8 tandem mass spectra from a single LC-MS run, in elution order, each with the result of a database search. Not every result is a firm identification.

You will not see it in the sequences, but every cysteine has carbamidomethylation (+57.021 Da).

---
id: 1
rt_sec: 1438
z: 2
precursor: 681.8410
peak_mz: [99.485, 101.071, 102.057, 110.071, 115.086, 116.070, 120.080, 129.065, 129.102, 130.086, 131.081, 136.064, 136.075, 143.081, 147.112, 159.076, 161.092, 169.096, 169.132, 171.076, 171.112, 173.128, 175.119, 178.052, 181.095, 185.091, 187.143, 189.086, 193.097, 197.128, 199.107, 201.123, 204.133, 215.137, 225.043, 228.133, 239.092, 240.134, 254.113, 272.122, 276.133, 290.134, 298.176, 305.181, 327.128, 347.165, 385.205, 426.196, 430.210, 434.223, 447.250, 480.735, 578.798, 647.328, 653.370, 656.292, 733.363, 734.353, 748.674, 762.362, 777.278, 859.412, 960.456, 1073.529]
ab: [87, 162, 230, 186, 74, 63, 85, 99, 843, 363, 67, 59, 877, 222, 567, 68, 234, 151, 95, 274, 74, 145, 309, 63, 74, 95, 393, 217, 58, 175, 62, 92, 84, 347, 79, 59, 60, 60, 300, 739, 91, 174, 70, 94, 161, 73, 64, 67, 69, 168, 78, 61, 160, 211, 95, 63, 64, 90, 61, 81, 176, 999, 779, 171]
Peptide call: TSTITPDNVESAK
Match confidence: 0.99
Other possibilities: -
Formula: C56H95N15O24
Calculated monoisotopic mass: 1361.6674 Da
Bond coverage: 9 of 12
Precursor neutral mass: 1361.667 Da
Peak identities:
129.10,y1-H2O
130.09,y1-NH3
131.08,internal SA-CO
147.11,y1
159.08,internal SA
161.09,a2
171.08,b2-H2O
171.11,internal TP-CO
181.10,internal TP-H2O
187.14,internal TI-CO
189.09,b2
197.13,internal TI-H2O
199.11,internal TP
201.12,y2-NH3
215.14,internal TI
272.12,b3-H2O
290.13,b3
305.18,y3
327.13,internal PDN
385.21,b4-H2O
426.20,internal PDNV
430.21,y8^2
434.22,y4
480.74,y9^2
578.80,y11-H2O^2
647.33,y6
762.36,y7
859.41,y8
960.46,y9

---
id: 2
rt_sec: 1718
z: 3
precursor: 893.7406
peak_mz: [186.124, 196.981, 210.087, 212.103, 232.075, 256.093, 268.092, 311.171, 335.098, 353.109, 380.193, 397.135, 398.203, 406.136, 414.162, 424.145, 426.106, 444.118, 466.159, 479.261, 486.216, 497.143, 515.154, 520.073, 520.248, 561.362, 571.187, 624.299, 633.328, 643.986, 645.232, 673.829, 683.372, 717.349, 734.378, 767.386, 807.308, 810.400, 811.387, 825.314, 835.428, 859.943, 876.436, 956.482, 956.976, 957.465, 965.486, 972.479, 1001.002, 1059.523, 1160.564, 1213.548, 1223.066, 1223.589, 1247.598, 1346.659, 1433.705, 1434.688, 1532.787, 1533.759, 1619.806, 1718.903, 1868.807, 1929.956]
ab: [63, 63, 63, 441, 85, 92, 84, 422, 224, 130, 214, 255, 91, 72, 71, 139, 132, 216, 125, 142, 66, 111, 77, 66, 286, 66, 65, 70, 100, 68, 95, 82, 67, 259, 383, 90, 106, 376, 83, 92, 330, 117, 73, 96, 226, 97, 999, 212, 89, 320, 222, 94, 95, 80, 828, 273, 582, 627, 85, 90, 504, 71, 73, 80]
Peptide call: (ac)-MM(ox)YLPNDHWSPRYDSAFYTVK
Match confidence: 0.35
Other possibilities: (ac)-M(ox)MYLPNDHWSPRYDSAFYTVK 0.25
Precursor neutral mass: 2678.200 Da
Peak identities (first sequence):
673.83,y11^2
717.35,y12^2
810.40,y13^2
1346.66,y11
1433.71,y12
1619.81,y13

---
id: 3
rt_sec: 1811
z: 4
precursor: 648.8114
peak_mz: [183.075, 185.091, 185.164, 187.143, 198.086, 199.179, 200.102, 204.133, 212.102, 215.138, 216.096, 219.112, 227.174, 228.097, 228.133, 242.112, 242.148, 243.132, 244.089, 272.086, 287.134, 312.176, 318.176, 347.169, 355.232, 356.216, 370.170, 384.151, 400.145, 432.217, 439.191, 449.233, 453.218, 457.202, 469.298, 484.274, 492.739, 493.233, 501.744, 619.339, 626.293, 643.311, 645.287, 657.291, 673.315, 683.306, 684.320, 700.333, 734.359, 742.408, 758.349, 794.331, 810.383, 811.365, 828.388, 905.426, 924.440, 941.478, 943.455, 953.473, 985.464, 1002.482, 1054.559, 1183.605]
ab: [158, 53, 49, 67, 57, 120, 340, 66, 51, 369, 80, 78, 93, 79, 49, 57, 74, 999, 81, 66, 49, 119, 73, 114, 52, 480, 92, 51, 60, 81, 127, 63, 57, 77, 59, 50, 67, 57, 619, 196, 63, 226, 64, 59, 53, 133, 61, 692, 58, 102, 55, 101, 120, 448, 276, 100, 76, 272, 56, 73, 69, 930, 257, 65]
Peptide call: AQFASPGSQSVQDSSIPGNDGLHHR
Match confidence: 0.90
Other possibilities: -
Formula: C108H166N36O39
Calculated monoisotopic mass: 2591.2113 Da
Bond coverage: 8 of 24
Precursor neutral mass: 2591.216 Da
Peak identities:
183.08,b2-NH3
200.10,b2
242.11,internal SPG
312.18,y2
347.17,b3
370.17,internal PGSQ
384.15,internal PGND
449.23,y3
453.22,y8^2
457.20,internal PGSQS
492.74,y9-H2O^2
493.23,y9-NH3^2
501.74,y9^2
619.34,y5
734.36,y6
758.35,y14-NH3^2
905.43,y8
1002.48,y9

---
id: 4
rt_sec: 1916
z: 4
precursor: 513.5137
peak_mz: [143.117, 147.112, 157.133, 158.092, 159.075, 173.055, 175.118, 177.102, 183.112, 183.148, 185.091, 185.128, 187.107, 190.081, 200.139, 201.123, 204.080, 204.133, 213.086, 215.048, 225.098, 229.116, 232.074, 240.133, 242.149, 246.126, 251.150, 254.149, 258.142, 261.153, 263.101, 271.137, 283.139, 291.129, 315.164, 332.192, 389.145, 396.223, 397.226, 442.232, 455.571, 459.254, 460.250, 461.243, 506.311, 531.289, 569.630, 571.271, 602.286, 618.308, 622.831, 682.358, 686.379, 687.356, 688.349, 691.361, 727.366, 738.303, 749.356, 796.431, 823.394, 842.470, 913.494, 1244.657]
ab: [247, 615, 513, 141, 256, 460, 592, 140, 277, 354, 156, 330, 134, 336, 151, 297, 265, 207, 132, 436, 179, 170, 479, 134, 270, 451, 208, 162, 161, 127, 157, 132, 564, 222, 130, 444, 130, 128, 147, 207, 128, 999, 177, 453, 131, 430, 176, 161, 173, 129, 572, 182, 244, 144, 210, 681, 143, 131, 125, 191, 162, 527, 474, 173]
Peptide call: ACLDPLHSVSARPTVDGQK
Match confidence: 0.90
Other possibilities: -
Formula: C86H143N27O29S
Calculated monoisotopic mass: 2050.0266 Da
Bond coverage: 7 of 18
Precursor neutral mass: 2050.026 Da
Peak identities:
147.11,y1
204.08,a2
232.07,b2
258.14,y2-NH3
315.16,y3-NH3
332.19,y3
389.15,internal CLD
442.23,y8-NH3^2
461.24,y13^3
531.29,y15^3
569.63,y16^3
622.83,y12^2
682.36,y13-H2O^2
691.36,y13^2
727.37,y7-NH3
796.43,y15^2
1244.66,y12

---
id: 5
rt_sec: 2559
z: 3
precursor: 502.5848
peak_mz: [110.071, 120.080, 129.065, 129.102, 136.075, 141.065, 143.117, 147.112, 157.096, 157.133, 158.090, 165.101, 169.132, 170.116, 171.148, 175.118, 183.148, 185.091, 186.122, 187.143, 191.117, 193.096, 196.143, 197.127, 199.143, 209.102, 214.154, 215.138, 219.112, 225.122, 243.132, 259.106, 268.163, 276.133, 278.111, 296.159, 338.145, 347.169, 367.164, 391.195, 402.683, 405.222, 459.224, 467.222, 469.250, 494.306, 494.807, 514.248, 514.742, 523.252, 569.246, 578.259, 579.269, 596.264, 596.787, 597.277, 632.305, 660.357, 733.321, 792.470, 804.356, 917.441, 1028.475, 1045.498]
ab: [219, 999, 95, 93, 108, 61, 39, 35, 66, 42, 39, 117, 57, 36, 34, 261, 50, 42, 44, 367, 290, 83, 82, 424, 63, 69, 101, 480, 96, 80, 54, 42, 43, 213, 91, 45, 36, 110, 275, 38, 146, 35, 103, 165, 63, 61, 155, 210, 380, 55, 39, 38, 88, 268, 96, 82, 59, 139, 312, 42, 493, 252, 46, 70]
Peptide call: ELAFQIAHEYER
Match confidence: 0.99
Other possibilities: -
Formula: C68H100N18O21
Calculated monoisotopic mass: 1504.7310 Da
Bond coverage: 9 of 11
Precursor neutral mass: 1504.733 Da
Peak identities:
110.07,immonium H
120.08,immonium F
136.08,immonium Y
158.09,y1-NH3
175.12,y1
191.12,internal AF-CO
209.10,internal AH
215.14,a2
219.11,internal AF
225.12,b2-H2O
243.13,b2
276.13,internal FQ
296.16,b3-H2O
338.15,internal AHE
347.17,internal AFQ
367.16,y5^2
402.68,y6^2
459.22,y7^2
467.22,y3
514.25,y8-H2O^2
514.74,y8-NH3^2
523.25,y8^2
578.26,y4-H2O
596.26,y4
596.79,y9^2
632.31,y10^2
733.32,y5
804.36,y6
917.44,y7
1028.48,y8-NH3
1045.50,y8

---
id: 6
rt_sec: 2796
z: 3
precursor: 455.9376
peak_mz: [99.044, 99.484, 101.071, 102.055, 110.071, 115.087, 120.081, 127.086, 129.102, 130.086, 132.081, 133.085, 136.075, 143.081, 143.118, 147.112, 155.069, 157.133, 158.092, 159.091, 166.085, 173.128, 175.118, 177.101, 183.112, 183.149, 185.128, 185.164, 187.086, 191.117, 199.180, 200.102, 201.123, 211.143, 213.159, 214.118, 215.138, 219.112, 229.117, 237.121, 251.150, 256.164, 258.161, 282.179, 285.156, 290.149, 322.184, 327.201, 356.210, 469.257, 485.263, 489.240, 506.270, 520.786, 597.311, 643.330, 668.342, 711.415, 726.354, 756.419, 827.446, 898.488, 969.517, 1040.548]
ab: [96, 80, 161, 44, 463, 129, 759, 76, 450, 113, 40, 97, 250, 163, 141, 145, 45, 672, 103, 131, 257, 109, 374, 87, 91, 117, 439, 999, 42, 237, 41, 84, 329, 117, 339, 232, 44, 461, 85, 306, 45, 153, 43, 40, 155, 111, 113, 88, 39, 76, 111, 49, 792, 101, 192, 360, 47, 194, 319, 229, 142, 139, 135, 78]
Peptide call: LVLAAAALHPSFR
Match confidence: 0.99
Other possibilities: -
Formula: C64H104N18O15
Calculated monoisotopic mass: 1364.7929 Da
Bond coverage: 10 of 12
Precursor neutral mass: 1364.791 Da
Peak identities:
110.07,immonium H
115.09,internal AA-CO
120.08,immonium F
143.08,internal AA
157.13,internal LA-CO
158.09,y1-NH3
175.12,y1
185.13,internal LA
185.16,a2
213.16,b2
214.12,internal AAA
251.15,internal LH
256.16,internal LAA
285.16,internal AAAA
322.18,y2
327.20,internal LAAA
485.26,y9^2
489.24,y4-NH3
506.27,y4
520.79,y10^2
643.33,y5
756.42,y6
827.45,y7
898.49,y8
969.52,y9
1040.55,y10

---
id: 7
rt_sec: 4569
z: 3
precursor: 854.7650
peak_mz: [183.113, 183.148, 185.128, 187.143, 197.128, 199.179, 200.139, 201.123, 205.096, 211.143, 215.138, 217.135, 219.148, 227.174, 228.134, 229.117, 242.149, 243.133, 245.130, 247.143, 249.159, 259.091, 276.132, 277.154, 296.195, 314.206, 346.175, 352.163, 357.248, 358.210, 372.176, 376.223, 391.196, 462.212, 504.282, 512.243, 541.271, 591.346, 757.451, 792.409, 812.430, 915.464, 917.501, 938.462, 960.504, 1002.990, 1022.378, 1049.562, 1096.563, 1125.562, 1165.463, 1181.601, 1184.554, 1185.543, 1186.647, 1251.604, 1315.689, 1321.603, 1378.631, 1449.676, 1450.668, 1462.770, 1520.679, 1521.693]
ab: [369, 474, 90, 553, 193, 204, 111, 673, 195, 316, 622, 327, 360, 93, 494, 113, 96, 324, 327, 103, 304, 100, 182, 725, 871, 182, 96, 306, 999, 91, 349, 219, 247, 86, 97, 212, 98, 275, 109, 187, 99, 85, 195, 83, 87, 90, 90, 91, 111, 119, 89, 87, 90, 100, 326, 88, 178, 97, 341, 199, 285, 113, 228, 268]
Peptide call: VTIMLEELLAAGHDAEYDAYPIK
Match confidence: 0.99
Other possibilities: -
Formula: C116H180N26O37S
Calculated monoisotopic mass: 2561.2723 Da
Bond coverage: 11 of 22
Precursor neutral mass: 2561.273 Da
Peak identities:
183.11,b2-H2O
201.12,b2
296.20,b3-H2O
314.21,b3
357.25,y3
372.18,internal LEE
591.35,y5
938.46,y17^2
1002.99,y18^2
1181.60,y21^2
1184.55,y10
1321.60,y11
1378.63,y12
1449.68,y13
1450.67,y13+i
1520.68,y14
1521.69,y14+i

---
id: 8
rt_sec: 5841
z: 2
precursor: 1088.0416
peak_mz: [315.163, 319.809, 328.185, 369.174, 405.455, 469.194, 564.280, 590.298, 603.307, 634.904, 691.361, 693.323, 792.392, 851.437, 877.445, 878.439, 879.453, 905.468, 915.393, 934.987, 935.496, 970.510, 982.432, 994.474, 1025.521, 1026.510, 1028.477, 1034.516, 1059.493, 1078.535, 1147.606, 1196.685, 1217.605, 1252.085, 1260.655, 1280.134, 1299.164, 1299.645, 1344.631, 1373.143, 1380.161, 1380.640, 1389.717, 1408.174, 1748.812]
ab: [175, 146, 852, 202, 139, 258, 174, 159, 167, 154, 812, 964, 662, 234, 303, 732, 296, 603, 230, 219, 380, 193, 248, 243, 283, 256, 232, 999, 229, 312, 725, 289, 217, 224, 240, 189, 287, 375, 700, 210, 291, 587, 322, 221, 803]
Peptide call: VDLVDDEELLELVEM(ox)EIR
Match confidence: 0.99
Other possibilities: -
Formula: C93H155N21O36S
Calculated monoisotopic mass: 2174.0664 Da
Bond coverage: 10 of 17
Precursor neutral mass: 2174.069 Da
Peak identities:
328.19,b3
564.28,y4
693.32,y5
792.39,y6
905.47,y7
915.39,b8
1028.48,b9
1034.52,y8
1147.61,y9
1196.69,y10-CH4SO
1389.72,y11
1748.81,y14

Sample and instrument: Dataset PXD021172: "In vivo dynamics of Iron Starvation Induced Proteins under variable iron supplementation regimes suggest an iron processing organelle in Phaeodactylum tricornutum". Sample origin: Phaeodactylum tricornutum. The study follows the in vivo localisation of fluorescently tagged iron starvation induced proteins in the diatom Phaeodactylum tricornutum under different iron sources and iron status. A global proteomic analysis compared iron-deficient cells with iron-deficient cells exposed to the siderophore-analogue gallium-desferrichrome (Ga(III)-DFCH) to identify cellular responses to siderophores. Conditions of this sample: material: cells. The enzyme used for digestion was trypsin. These spectra were measured on Q Exactive Plus.